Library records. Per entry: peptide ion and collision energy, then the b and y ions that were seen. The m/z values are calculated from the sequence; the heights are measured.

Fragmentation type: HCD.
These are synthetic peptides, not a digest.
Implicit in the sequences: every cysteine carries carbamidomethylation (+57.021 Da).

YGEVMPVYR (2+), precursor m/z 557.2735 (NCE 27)
175.119 [4%] (y1+)
221.092 [35%] (b2+)
267.655 [7%] (y4++)
333.176 [3%] (y5++)
338.182 [3%] (y2+)
350.135 [49%] (b3+)
437.251 [2%] (y3+)
449.203 [18%] (b4+)
534.303 [100%] (y4+)
580.244 [6%] (b5+)
665.344 [72%] (y5+)
764.412 [47%] (y6+)
893.455 [29%] (y7+)
950.476 [36%] (y8+)

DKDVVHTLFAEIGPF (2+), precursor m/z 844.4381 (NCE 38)
166.086 [5%] (y1+)
244.129 [2%] (b2+)
263.139 [100%] (y2+)
320.160 [34%] (y3+)
359.156 [5%] (b3+)
398.203 [1%] (b7++)
433.245 [4%] (y4+)
454.745 [1%] (b8++)
458.225 [5%] (b4+)
528.280 [1%] (b9++)
557.293 [4%] (b5+)
562.287 [2%] (y5+)
563.798 [3%] (b10++)
628.320 [3%] (b11++)
694.352 [11%] (b6+)
795.400 [8%] (b7+)
908.484 [8%] (b8+)
1055.552 [8%] (b9+)
1126.589 [8%] (b10+)
1255.632 [13%] (b11+)
1368.716 [4%] (b12+)
1425.737 [4%] (b13+)

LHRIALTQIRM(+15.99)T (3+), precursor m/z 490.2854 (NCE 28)
120.066 [12%] (y1+)
204.129 [6%] (b3++)
212.105 [3%] (y3++)
251.150 [29%] (b2+)
260.671 [12%] (b4++)
267.101 [4%] (y2+)
268.647 [4%] (y4++)
296.190 [96%] (b5++)
332.676 [9%] (y5++)
352.732 [100%] (b6++)
383.200 [26%] (y6++)
403.256 [76%] (b7++)
407.251 [11%] (b3+)
423.202 [47%] (y3+)
439.742 [5%] (y7++)
467.285 [52%] (b8++)
520.335 [8%] (b4+)
523.827 [9%] (b9++)
536.286 [90%] (y4+)
591.373 [60%] (b5+)
601.878 [13%] (b10++)
609.853 [67%] (y10++)
664.345 [90%] (y5+)
675.395 [14%] (b11++)
678.382 [84%] (y11++)
704.457 [64%] (b6+)
765.392 [81%] (y6+)
805.504 [17%] (b7+)
878.476 [12%] (y7+)
933.563 [14%] (b8+)
949.514 [4%] (y8+)

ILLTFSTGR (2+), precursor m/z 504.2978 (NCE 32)
175.119 [3%] (y1+)
227.175 [60%] (b2+)
232.140 [2%] (y2+)
333.188 [3%] (y3+)
340.259 [4%] (b3+)
420.220 [17%] (y4+)
441.307 [2%] (b4+)
567.289 [36%] (y5+)
668.336 [69%] (y6+)
781.420 [100%] (y7+)
894.504 [15%] (y8+)

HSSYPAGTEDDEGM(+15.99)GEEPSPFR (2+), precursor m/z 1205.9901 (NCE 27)
225.098 [63%] (b2+)
312.130 [19%] (b3+)
419.240 [11%] (y3+)
475.194 [100%] (b4+)
603.325 [63%] (y5+)
643.283 [11%] (b6+)
732.367 [26%] (y6+)
918.432 [11%] (y8+)
968.897 [52%] (y18++)
1045.422 [30%] (b10+)
1050.429 [22%] (y19++)
1093.945 [11%] (y20++)
1122.488 [22%] (y10+)
1137.461 [7%] (y21++)
1160.449 [22%] (b11+)
1251.531 [26%] (y11+)
1289.492 [7%] (b12+)
1366.558 [15%] (y12+)
1481.585 [11%] (y13+)
1679.613 [11%] (b16+)
1768.697 [22%] (y16+)
1808.655 [11%] (b17+)
1936.786 [52%] (y18+)

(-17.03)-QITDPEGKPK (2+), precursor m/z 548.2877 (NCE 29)
147.113 [10%] (y1+)
225.123 [11%] (b2+)
244.166 [43%] (y2+)
326.171 [22%] (b3+)
328.192 [89%] (y6++)
372.261 [5%] (y3+)
385.706 [14%] (y7++)
429.282 [19%] (y4+)
436.230 [17%] (y8++)
441.198 [15%] (b4+)
538.251 [5%] (b5+)
558.325 [8%] (y5+)
655.377 [100%] (y6+)
667.293 [4%] (b6+)
724.315 [2%] (b7+)
770.404 [12%] (y7+)
852.410 [2%] (b8+)
871.452 [4%] (y8+)
949.463 [2%] (b9+)

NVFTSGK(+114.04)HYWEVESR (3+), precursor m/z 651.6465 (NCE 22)
214.119 [17%] (b2+)
262.151 [2%] (y2+)
361.187 [4%] (b3+)
462.235 [1%] (b4+)
490.262 [1%] (y4+)
553.257 [1%] (y8++)
619.305 [3%] (y5+)
667.817 [1%] (b10++)
702.836 [5%] (y10++)
732.339 [1%] (b11++)
746.352 [13%] (y11++)
796.876 [27%] (y12++)
805.384 [2%] (y6+)
846.394 [3%] (b13++)
848.426 [2%] (b7+)
870.410 [100%] (y13++)
919.945 [2%] (y14++)
968.447 [1%] (y7+)
1105.506 [1%] (y8+)

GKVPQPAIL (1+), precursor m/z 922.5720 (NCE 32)
186.124 [9%] (b2+)
245.186 [14%] (y2+)
285.192 [9%] (b3+)
413.276 [100%] (y4+)
510.303 [27%] (b5+)
638.387 [58%] (y6+)
678.393 [9%] (b7+)
737.456 [8%] (y7+)
791.477 [12%] (b8+)

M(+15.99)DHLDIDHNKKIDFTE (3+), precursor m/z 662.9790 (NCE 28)
148.060 [60%] (y1+)
249.108 [70%] (y2+)
263.070 [10%] (b2+)
400.129 [20%] (b3+)
497.208 [20%] (b8++)
513.213 [10%] (b4+)
554.230 [20%] (b9++)
566.293 [100%] (y9++)
618.277 [10%] (b10++)
628.240 [40%] (b5+)
680.349 [40%] (y11++)
682.325 [10%] (b11++)
737.862 [20%] (y12++)
738.867 [20%] (b12++)
794.404 [30%] (y13++)
796.380 [20%] (b13++)
856.351 [40%] (b7+)
862.934 [20%] (y14++)
869.914 [30%] (b14++)
880.477 [10%] (y7+)
920.447 [20%] (y15++)
994.520 [10%] (y8+)

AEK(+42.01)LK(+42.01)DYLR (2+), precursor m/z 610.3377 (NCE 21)
175.119 [18%] (y1+)
201.087 [13%] (b2+)
288.203 [10%] (y2+)
371.193 [57%] (b3+)
451.266 [11%] (y3+)
484.277 [20%] (b4+)
510.298 [100%] (y7++)
566.293 [33%] (y4+)
574.819 [12%] (y8++)
654.382 [16%] (b5+)
736.399 [49%] (y5+)
769.409 [5%] (b6+)
849.483 [47%] (y6+)
932.472 [5%] (b7+)
1019.588 [19%] (y7+)
1045.556 [8%] (b8+)

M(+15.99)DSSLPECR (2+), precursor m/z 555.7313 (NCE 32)
175.119 [11%] (y1+)
263.070 [42%] (b2+)
281.126 [6%] (y4++)
335.150 [16%] (y2+)
350.102 [10%] (b3+)
437.134 [3%] (b4+)
464.192 [3%] (y3+)
561.245 [100%] (y4+)
674.329 [16%] (y5+)
761.361 [30%] (y6+)
848.393 [29%] (y7+)
963.420 [9%] (y8+)

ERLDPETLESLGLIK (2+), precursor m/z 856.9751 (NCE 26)
147.113 [15%] (y1+)
260.197 [17%] (y2+)
286.151 [1%] (b2+)
373.281 [2%] (y3+)
399.235 [1%] (b3+)
430.302 [8%] (y4+)
514.262 [100%] (b4+)
542.269 [1%] (b9++)
543.386 [3%] (y5+)
585.786 [2%] (b10++)
630.419 [9%] (y6+)
670.838 [25%] (b12++)
727.380 [14%] (b13++)
740.357 [5%] (b6+)
759.461 [3%] (y7+)
783.922 [7%] (b14++)
792.454 [16%] (y14++)
841.405 [1%] (b7+)
872.545 [2%] (y8+)
954.489 [2%] (b8+)
973.593 [4%] (y9+)
1083.532 [8%] (b9+)
1170.564 [3%] (b10+)
1199.688 [69%] (y11+)
1283.648 [5%] (b11+)
1314.715 [1%] (y12+)
1340.669 [10%] (b12+)
1427.799 [3%] (y13+)
1453.753 [16%] (b13+)
1566.837 [4%] (b14+)